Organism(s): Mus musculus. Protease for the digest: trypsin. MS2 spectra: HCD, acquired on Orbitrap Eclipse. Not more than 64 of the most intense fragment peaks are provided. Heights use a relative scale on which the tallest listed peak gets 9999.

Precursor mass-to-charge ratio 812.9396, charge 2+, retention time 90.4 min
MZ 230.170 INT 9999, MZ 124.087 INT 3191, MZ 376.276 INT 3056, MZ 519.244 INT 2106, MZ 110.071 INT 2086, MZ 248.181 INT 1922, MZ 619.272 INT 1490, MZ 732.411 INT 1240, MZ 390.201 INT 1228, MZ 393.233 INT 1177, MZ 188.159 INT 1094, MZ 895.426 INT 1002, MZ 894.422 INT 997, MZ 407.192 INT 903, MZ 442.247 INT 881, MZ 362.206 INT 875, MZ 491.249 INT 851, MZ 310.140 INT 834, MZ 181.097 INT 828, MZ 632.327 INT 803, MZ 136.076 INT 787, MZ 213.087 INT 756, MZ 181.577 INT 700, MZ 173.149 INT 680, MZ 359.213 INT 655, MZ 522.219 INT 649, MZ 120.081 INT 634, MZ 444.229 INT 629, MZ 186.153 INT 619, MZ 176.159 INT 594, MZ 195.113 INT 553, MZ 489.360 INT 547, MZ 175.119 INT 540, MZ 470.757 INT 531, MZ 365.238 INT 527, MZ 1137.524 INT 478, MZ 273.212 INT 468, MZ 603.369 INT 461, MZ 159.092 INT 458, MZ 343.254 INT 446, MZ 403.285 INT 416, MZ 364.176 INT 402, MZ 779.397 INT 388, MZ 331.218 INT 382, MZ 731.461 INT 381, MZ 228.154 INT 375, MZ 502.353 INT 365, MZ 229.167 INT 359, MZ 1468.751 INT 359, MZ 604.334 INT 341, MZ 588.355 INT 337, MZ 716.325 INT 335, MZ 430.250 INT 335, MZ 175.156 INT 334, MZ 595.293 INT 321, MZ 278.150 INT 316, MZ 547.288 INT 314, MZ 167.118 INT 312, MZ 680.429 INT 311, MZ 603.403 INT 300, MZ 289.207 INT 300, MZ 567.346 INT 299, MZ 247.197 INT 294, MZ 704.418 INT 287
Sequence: [TMT6plex]-C[Carbamidomethyl]ELFDQNLK[TMT6plex] (prob. 0.99)
Modified residues: a TMT 6/10/11-plex tag on the N-terminus, carbamidomethylation on C1 and a TMT 6/10/11-plex tag on K9; Molecular formula: C66[13C]8H119N15[15N]2O21S; Monoisotopic mass: 1623.8696 Da; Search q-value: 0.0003; Protein: Trafficking protein particle complex subunit 4 (Trappc4, Q9ES56); Protein's organism: Mus musculus; Measured neutral mass: 1623.865 Da
Assigned peaks:
y1	376.28
y2	489.36
y3	603.40
y4	731.46
b1	390.20
b2	519.24
b3	632.33
b4	779.40
b5	894.42
a1	362.21
a2	491.25
a3	604.33
imm(F)	120.08
whole tag	230.17
b5 isotope	895.43